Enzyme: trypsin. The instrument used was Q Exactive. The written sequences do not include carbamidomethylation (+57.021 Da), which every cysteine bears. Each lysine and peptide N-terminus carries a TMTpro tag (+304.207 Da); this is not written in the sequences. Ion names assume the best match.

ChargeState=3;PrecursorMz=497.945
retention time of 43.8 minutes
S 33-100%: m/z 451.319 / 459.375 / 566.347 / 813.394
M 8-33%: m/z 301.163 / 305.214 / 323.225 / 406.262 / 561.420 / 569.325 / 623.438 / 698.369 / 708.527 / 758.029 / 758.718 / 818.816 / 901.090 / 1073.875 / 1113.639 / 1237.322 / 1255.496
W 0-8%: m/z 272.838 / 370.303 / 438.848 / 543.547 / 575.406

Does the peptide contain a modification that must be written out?
None to report.

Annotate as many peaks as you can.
{"y1 +K": 451.319, "y2 +D": 566.347, "b1 +T": 406.262, "b2 +Y": 569.325, "b3 +E": 698.369, "b4 +D": 813.394, "intact tag": 305.214}

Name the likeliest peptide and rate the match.
TYEDIDK
Estimated probability: 99%

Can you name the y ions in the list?
y1 and y2.

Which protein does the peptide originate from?
Small ribosomal subunit protein mS22 (MRPS22, P82650), residues 249 to 255.

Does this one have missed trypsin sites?
Count: 0.

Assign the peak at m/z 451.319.
The ion observed at m/z 451.319 is y1. It represents the last residue (K), charge 1+.